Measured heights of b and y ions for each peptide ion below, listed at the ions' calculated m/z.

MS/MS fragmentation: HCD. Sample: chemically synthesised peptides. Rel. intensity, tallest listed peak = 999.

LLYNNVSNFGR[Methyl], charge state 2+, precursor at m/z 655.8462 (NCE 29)
189.135, 30 "y1";
227.175, 370 "b2";
246.156, 80 "y2";
390.239, 50 "b3";
393.224, 70 "y3";
461.230, 10 "y8²⁺";
504.282, 30 "b4";
507.267, 110 "y4";
542.762, 120 "y9²⁺";
594.299, 999 "y5";
599.304, 40 "y10²⁺";
618.325, 40 "b5";
693.368, 340 "y6";
717.393, 30 "b6";
807.411, 410 "y7";
921.454, 599 "y8";
1084.517, 689 "y9";
1197.601, 40 "y10"

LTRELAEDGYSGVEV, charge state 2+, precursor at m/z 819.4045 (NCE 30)
118.086, 88 "y1";
215.139, 53 "b2";
247.129, 333 "y2";
490.251, 105 "y5";
493.251, 88 "b9²⁺";
500.283, 53 "b4";
574.783, 88 "b10²⁺";
613.367, 210 "b5";
618.299, 123 "b11²⁺";
646.810, 175 "b12²⁺";
684.404, 263 "b6";
813.446, 315 "b7";
928.473, 508 "b8";
985.495, 438 "b9";
1148.558, 526 "b10";
1235.590, 298 "b11";
1292.612, 999 "b12";
1391.680, 596 "b13";
1520.723, 70 "b14"

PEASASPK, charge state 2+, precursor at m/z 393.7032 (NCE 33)
147.113, 170 "y1";
227.103, 330 "b2";
244.166, 999 "y2";
298.140, 130 "b3";
331.198, 240 "y3";
385.172, 50 "b4";
402.235, 50 "y4";
456.209, 30 "b5";
489.267, 130 "y5";
560.304, 480 "y6";
689.346, 440 "y7"

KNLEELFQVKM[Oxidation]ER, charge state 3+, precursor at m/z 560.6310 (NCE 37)
175.119, 450 "y1";
290.150, 140 "y4²⁺";
304.162, 180 "y2";
339.684, 70 "y5²⁺";
356.229, 190 "b3";
403.713, 160 "y6²⁺";
451.197, 509 "y3";
477.247, 480 "y7²⁺";
485.272, 270 "b4";
533.789, 370 "y8²⁺";
579.292, 979 "y4";
598.311, 380 "y9²⁺";
662.832, 829 "y10²⁺";
678.360, 999 "y5";
719.374, 490 "y11²⁺";
727.398, 440 "b6";
806.419, 859 "y6";
874.467, 190 "b7";
953.487, 659 "y7";
1066.571, 190 "y8";
1195.614, 100 "y9";
1324.657, 60 "y10"

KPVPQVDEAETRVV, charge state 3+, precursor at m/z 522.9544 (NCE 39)
118.086, 130 "y1";
217.155, 50 "y2";
226.155, 290 "b2";
275.671, 70 "b5²⁺";
325.223, 839 "b3";
373.256, 110 "y3";
382.719, 20 "b7²⁺";
474.303, 999 "y4";
482.759, 20 "b9²⁺";
550.335, 789 "b5";
603.346, 859 "y5";
649.403, 160 "b6";
674.383, 729 "y6";
675.854, 30 "b12²⁺";
764.430, 220 "b7";
803.426, 410 "y7";
893.473, 150 "b8";
918.453, 370 "y8";
964.510, 30 "b9";
1017.521, 80 "y9"

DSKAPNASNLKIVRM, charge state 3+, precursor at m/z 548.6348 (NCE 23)
331.161, 77 "b3";
402.198, 230 "b4";
518.312, 77 "y4";
621.853, 999 "y11²⁺";
646.407, 77 "y5";
657.372, 653 "y12²⁺";
721.419, 77 "y13²⁺"

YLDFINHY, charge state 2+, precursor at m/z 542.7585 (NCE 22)
182.081, 10 "y1";
277.155, 460 "b2";
319.140, 30 "y2";
392.182, 170 "b3";
433.183, 100 "y3";
452.222, 20 "b7²⁺";
461.227, 20 "y7²⁺";
539.250, 40 "b4";
546.267, 120 "y4";
652.334, 10 "b5";
693.336, 160 "y5";
808.362, 999 "y6";
903.436, 10 "b7";
921.446, 110 "y7"

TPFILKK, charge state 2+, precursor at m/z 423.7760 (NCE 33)
147.113, 539 "y1";
199.108, 220 "b2";
275.208, 370 "y2";
324.726, 50 "y5²⁺";
346.176, 180 "b3";
373.252, 999 "y6²⁺";
388.292, 320 "y3";
459.260, 90 "b4";
501.376, 460 "y4";
572.344, 50 "b5";
648.444, 759 "y5";
700.439, 10 "b6";
745.497, 230 "y6"